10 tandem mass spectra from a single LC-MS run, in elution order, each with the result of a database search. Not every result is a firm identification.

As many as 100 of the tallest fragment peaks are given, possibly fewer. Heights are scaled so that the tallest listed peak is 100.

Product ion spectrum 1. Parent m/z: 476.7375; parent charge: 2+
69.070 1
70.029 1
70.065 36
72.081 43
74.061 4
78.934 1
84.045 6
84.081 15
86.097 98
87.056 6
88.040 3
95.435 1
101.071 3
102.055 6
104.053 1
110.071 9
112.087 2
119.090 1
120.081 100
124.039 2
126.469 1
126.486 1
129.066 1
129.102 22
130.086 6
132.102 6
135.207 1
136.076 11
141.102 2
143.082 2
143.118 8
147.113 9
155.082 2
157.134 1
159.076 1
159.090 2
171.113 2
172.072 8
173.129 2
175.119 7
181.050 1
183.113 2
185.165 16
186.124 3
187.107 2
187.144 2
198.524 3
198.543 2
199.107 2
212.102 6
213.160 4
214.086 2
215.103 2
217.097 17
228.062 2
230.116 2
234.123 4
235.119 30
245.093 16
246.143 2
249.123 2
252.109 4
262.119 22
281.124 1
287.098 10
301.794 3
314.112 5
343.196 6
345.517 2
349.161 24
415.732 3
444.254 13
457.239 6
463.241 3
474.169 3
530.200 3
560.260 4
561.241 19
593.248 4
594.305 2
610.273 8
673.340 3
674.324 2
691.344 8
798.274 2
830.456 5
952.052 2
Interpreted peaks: {"y1 +L": 132.102, "y2 +N": 246.143, "y3 +P": 343.196, "y4 +N": 457.239, "y5 +H": 594.305, "y6 +P": 691.344, "b2 +FN": 262.119, "b5 +PHN": 610.273, "y6-NH3": 674.324, "b2-NH3": 245.093, "b5-NH3": 593.248, "a2": 234.123, "internal-NP": 212.102, "internal-PH": 235.119, "internal-HN": 252.109, "internal-NPH": 349.161, "internal-PHNPN": 560.260, "imm P": 70.065, "imm L/I": 86.097, "imm N": 87.056, "imm H": 110.071, "imm F": 120.081}
Peptide: FNPHNPNL, good

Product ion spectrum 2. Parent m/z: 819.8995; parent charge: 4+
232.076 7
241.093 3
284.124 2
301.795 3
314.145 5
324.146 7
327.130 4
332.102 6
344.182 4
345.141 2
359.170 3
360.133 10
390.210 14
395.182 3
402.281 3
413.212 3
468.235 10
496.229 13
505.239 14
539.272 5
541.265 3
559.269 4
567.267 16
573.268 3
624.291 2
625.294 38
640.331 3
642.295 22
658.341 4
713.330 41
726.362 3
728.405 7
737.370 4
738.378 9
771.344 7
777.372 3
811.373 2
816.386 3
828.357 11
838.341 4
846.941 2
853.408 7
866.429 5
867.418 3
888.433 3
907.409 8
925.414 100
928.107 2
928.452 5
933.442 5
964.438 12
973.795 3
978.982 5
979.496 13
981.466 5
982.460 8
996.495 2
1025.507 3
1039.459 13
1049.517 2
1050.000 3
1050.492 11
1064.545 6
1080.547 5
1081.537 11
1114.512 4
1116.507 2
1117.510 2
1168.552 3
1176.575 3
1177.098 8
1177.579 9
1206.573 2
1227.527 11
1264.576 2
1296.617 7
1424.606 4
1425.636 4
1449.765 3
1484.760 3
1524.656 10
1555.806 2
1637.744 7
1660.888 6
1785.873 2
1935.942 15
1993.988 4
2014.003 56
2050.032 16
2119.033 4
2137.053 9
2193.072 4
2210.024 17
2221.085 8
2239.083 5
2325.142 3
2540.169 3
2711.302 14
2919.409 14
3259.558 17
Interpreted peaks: {"y3 +SQR": 390.210, "y4 +D": 505.239, "y5 +H": 642.295, "y6 +A": 713.330, "y7 +D": 828.357, "y8 +P": 925.414, "y9 +N": 1039.459, "y11 +ST": 1227.527, "y23": 2540.169, "b3 +TAW": 359.170, "b4 +H": 496.229, "b5 +A": 567.267, "b6 +G": 624.291, "b7 +L": 737.370, "b8 +E": 866.429, "b13": 1449.765, "b19": 2050.032, "b19^2+": 1025.507, "b20 +S": 2137.053, "b22^2+ +TN": 1176.575, "y8-H2O": 907.409, "b20-H2O": 2119.033, "b21-NH3": 2221.085, "a4": 468.235, "a5": 539.272, "internal-PDA": 284.124, "internal-NPD": 327.130, "internal-AWH": 395.182}
Peptide: TAWHAGLESILNRPISTSN[+0.9840]STNPDAHDSQR, tentative; alternatively TAWHAGLESILN[+0.9840]RPISTSNSTNPDAHDSQR, speculative; alternatively TAWHAGLESILNRPISTSNSTNPDAHDSQR picked at isotope +1, speculative

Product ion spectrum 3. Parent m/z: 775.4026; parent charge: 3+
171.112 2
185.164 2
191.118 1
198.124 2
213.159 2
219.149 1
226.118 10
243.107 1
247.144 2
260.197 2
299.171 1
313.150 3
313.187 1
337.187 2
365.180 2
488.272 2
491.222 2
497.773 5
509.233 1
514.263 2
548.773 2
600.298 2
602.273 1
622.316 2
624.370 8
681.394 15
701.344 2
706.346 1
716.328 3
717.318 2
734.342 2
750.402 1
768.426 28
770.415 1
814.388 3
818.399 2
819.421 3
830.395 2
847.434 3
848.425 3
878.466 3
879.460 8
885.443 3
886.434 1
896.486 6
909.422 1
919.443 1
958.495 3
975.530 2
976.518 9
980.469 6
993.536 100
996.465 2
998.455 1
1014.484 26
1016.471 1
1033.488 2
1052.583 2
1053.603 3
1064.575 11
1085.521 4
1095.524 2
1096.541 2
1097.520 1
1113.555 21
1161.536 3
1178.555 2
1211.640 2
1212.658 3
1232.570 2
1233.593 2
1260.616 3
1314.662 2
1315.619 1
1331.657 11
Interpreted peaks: {"y2 +IK": 260.197, "y6": 624.370, "y7 +G": 681.394, "y8 +S": 768.426, "y9 +Q": 896.486, "y10 +P": 993.536, "y11 +A": 1064.575, "y12 +F": 1211.640, "b2 +GL": 171.112, "b3 +Q": 299.171, "b5 +NT": 514.263, "b9": 885.443, "b10 +E": 1014.484, "b11 +V": 1113.555, "b12 +F": 1260.616, "b13 +A": 1331.657, "y9-H2O": 878.466, "y9-NH3": 879.460, "y10-H2O": 975.530, "y10-NH3": 976.518, "y10-H2O^2+": 488.272, "b10-H2O": 996.465, "b11-NH3^2+": 548.773, "b14-NH3^2+": 706.346, "internal-PQ-CO": 198.124, "internal-VF-CO": 219.149, "internal-PQ": 226.118, "internal-QN": 243.107, "internal-VF": 247.144, "internal-PQS": 313.150, "internal-PN[-17.0265]GL": 365.180}
Peptide: GLQNTGKDAEVFAPQSGPN[-17.0265]GLIK, fair

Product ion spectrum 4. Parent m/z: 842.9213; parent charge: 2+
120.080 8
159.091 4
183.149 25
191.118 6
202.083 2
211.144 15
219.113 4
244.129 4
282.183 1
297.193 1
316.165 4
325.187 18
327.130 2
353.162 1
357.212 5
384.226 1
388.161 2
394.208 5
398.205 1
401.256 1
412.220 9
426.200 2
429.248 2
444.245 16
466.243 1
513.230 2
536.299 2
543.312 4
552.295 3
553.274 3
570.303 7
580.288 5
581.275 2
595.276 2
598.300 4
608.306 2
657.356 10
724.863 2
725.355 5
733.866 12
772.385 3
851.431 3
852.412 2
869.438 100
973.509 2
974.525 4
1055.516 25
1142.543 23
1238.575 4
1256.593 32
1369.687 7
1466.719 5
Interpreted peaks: {"y2 +D[-18.0106]K": 244.129, "y3 +L": 357.212, "y4 +S": 444.245, "y5 +V": 543.312, "y6 +N": 657.356, "y7 +D": 772.385, "y8 +P": 869.438, "y9 +W": 1055.516, "y11 +NS": 1256.593, "y12 +L": 1369.687, "y13 +P": 1466.719, "y13^2+": 733.866, "b2 +FA": 219.113, "b3 +P": 316.165, "b4 +L": 429.248, "y8-H2O": 851.431, "y8-NH3": 852.412, "y11-H2O": 1238.575, "y13-H2O^2+": 724.863, "y13-NH3^2+": 725.355, "a2": 191.118, "a4": 401.256, "internal-PL-CO": 183.149, "internal-NS": 202.083, "internal-PL": 211.144, "internal-APL": 282.183, "internal-PLN": 325.187, "internal-PDN": 327.130, "internal-NSW": 388.161, "internal-PLNS": 412.220, "internal-PDNV": 426.200, "internal-PDNVS": 513.230, "internal-PLNSW": 598.300, "imm F": 120.080, "imm W": 159.091}
Peptide: FAPLNSWPDNVSLD[-18.0106]K, good

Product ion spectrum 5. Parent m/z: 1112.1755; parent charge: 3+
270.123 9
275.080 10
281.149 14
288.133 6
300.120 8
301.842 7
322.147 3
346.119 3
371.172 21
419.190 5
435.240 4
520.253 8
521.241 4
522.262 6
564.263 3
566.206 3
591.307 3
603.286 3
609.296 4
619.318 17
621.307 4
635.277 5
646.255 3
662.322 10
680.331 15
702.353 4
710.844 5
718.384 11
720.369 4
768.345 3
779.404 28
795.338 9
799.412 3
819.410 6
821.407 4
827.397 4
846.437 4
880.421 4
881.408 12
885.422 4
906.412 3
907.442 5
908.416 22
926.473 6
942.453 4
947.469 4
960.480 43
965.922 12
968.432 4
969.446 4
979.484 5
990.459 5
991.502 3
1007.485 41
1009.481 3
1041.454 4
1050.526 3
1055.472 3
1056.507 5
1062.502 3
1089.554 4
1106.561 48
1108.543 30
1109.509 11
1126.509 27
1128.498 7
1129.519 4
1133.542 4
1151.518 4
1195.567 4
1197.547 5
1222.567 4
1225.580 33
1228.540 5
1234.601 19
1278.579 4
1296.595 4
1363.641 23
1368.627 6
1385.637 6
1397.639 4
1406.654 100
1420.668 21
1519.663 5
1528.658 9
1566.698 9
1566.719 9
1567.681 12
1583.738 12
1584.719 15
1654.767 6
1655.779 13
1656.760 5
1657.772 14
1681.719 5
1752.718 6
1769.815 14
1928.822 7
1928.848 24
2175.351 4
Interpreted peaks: {"y2 +VY": 281.149, "y9": 960.480, "y11 +DF": 1222.567, "y13 +PS": 1406.654, "y14 +C[+57.0215]": 1566.698, "b2 +WT": 288.133, "b7": 795.338, "b8 +L": 908.416, "b9 +V": 1007.485, "b10 +V": 1106.561, "b12 +GA": 1234.601, "b13 +E": 1363.641, "b14 +G": 1420.668, "b14^2+": 710.844, "b15 +Y": 1583.738, "b16 +A": 1654.767, "b18 +NC[+57.0215]": 1928.848, "y9-H2O": 942.453, "y10-H2O": 1089.554, "b2-H2O": 270.123, "b3-H2O": 371.172, "a8": 880.421, "internal-NC[+57.0215]": 275.080, "internal-PSD": 300.120, "internal-PSH": 322.147, "internal-ANC[+57.0215]": 346.119, "internal-PDGHL": 520.253, "internal-PSHLS": 522.262, "internal-PSHLSS": 609.296, "internal-PDGHLV": 619.318}
Peptide: WTTPDGHLVVGAEGYANC[+57.0215]PSDFPSHLSSAVY, firm

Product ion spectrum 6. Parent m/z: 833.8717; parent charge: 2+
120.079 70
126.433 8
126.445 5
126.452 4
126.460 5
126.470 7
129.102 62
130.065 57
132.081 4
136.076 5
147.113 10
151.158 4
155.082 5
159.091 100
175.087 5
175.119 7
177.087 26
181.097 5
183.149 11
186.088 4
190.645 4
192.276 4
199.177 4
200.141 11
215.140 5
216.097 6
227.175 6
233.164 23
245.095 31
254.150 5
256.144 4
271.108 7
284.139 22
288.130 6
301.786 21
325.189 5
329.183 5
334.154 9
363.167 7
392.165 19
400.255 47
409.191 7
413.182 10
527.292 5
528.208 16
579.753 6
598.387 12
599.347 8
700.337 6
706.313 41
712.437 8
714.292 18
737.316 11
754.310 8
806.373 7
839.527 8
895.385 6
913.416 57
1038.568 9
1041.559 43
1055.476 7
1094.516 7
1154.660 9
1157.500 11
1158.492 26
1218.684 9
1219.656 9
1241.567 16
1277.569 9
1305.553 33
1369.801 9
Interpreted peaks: {"y2 +TG": 177.087, "y3 +W": 363.167, "y6 +PM[+15.9949]F": 754.310, "b2 +KA": 200.141, "b7": 913.416, "b9 +PM[+15.9949]": 1157.500, "b11-NH3^2+": 737.316, "internal-PM[+15.9949]F": 392.165, "internal-PWE": 413.182, "internal-PWED": 528.208, "imm F": 120.079, "imm W": 159.091}
Peptide: KAPWEDWPM[+15.9949]FWTG, tentative

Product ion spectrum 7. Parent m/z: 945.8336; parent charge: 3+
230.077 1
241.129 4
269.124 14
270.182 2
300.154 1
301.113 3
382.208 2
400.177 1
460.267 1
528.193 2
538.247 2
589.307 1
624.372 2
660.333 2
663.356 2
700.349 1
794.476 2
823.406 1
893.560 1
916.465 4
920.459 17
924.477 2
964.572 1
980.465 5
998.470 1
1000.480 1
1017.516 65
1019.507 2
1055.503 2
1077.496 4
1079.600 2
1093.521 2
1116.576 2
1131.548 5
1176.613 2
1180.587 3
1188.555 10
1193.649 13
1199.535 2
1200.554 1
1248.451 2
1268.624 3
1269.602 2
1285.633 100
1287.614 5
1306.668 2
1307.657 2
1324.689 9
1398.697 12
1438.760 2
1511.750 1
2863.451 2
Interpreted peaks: {"y3 +WVR": 460.267, "y4 +E": 589.307, "y6 +YA": 823.406, "y7 +P": 920.459, "y8 +P": 1017.516, "y9 +N": 1131.548, "y11 +PG": 1285.633, "y12 +L": 1398.697, "b3 +GLV": 270.182, "b9": 794.476, "b10 +V": 893.560, "b11 +A": 964.572, "b12 +D": 1079.600, "b13 +N": 1193.649, "b14 +M": 1324.689, "y8-NH3": 1000.480, "y11-NH3": 1268.624, "b13-NH3": 1176.613, "b14-H2O": 1306.668, "b14-NH3": 1307.657, "internal-DN": 230.077, "internal-PGN": 269.124, "internal-ADN": 301.113, "internal-LPGN": 382.208}
Peptide: GLVGPGTVLVADNMILPGNPPYAEWVR, firm

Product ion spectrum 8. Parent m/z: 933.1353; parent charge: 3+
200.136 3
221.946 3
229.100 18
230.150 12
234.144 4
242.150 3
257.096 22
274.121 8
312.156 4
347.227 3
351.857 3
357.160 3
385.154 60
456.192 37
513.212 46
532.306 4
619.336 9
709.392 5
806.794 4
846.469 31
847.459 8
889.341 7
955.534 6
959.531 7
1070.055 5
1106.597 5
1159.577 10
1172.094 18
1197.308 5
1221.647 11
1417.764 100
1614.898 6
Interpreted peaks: {"y2 +SK": 234.144, "y3 +L": 347.227, "y5 +NA": 532.306, "y6 +S": 619.336, "y8 +NL": 846.469, "y11 +DFI": 1221.647, "y13 +PV": 1417.764, "y13^2+": 709.392, "b2 +C[+39.9949]L": 257.096, "b3 +Q": 385.154, "b4 +A": 456.192, "b5 +G": 513.212, "b8 +FND": 889.341, "a2": 229.100, "a3": 357.160, "internal-TK": 230.150, "internal-LQ": 242.150, "internal-PVD": 312.156}
Peptide: C[+39.9949]LQAGFNDYVTKPVDFINLSNALSK, fair

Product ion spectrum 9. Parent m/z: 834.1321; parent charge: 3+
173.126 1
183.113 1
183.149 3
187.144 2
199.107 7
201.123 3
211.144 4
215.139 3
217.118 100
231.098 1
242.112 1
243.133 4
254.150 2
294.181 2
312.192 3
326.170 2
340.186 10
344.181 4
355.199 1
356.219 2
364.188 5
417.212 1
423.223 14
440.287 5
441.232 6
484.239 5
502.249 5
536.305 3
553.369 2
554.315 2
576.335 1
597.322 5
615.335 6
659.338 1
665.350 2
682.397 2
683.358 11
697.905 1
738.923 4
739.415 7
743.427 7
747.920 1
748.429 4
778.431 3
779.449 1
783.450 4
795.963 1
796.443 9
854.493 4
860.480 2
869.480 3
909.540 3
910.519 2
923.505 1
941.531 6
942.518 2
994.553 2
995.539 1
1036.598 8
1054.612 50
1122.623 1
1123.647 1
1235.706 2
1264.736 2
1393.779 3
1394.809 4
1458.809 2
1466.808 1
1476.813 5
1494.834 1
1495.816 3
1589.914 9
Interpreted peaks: {"y2 +PT": 217.118, "y3 +F": 364.188, "b2 +LS": 201.123, "b5 +ATE": 502.249, "b6 +L": 615.335, "b7 +K": 743.427, "b9 +PT": 941.531, "b10 +I": 1054.612, "b11^2+ +P": 576.335, "b12 +L": 1264.736, "b13 +E": 1393.779, "b14 +T": 1494.834, "b14^2+": 747.920, "y2-H2O": 199.107, "b2-H2O": 183.113, "b3-H2O": 254.150, "b4-H2O": 355.199, "b5-H2O": 484.239, "b6-H2O": 597.322, "b9-H2O": 923.505, "b10-H2O": 1036.598, "b14-H2O": 1476.813, "b14-H2O^2+": 738.923, "b14-NH3^2+": 739.415, "b15-H2O": 1589.914, "b15-NH3^2+": 795.963, "b16-NH3^2+": 860.480, "a2": 173.126, "internal-IP-CO": 183.149, "internal-TI-CO": 187.144, "internal-IP": 211.144, "internal-TI": 215.139, "internal-TE": 231.098, "internal-EL": 243.133, "internal-PTI-H2O": 294.181, "internal-PTI": 312.192, "internal-TEL-H2O": 326.170, "internal-PLE": 340.186, "internal-TEL": 344.181, "internal-IEL": 356.219, "internal-LKPT": 440.287, "internal-PLET": 441.232, "internal-PLETI": 554.315, "internal-PLETIE": 683.358}
Peptide: LSATELKPTIPLETIELLSSFPT, firm

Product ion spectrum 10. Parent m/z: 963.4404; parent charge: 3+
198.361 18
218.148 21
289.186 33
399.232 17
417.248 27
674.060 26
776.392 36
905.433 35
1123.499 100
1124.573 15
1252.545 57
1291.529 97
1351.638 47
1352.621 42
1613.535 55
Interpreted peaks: {"y2 +AK": 218.148, "y3 +A": 289.186, "y4 +Q": 417.248, "y7 +DLM": 776.392, "y8 +E": 905.433, "y10 +SM": 1123.499, "y11 +E": 1252.545, "y12 +V": 1351.638, "b13": 1291.529, "y4-H2O": 399.232}
Peptide: LEASNEDEFGGAAFVVESMEDLMQAAK, good

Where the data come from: Organism: Sordaria macrospora. The protease here was trypsin.